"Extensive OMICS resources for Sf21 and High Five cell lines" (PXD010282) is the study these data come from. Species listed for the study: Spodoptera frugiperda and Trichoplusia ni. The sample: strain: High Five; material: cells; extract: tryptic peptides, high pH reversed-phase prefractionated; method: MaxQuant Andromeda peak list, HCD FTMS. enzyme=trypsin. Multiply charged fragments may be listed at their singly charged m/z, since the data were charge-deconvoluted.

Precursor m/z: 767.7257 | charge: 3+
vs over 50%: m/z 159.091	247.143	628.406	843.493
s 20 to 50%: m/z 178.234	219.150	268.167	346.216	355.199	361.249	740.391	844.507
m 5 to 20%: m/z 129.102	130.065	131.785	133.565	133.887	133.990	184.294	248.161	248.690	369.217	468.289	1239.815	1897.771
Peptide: VFVQAGQQNADNWSQPAVITK (very likely, 90%)
Molecular formula: C102H157N29O32 | Precursor error: +0.1 ppm | Share of listed intensity explained: 59% | Source protein: Protein lin-54 homolog isoform X1 (LOC113507636, A0A7E5X0W9) | Position in protein: 273-293 | Protein's organism: Trichoplusia ni | Neutral mass: 2300.155 Da | Stretches of unproven order: V1-F2, Q4-W13, S14-Q15, P16-V18, T20-K21
Identified fragments:
129.102 → y1-H2O
159.091 → imm(W)
219.150 → a2
247.143 → b2
248.161 → y2
268.167 → int. PAV
346.216 → b3
361.249 → y3
628.406 → y6
843.493 → y8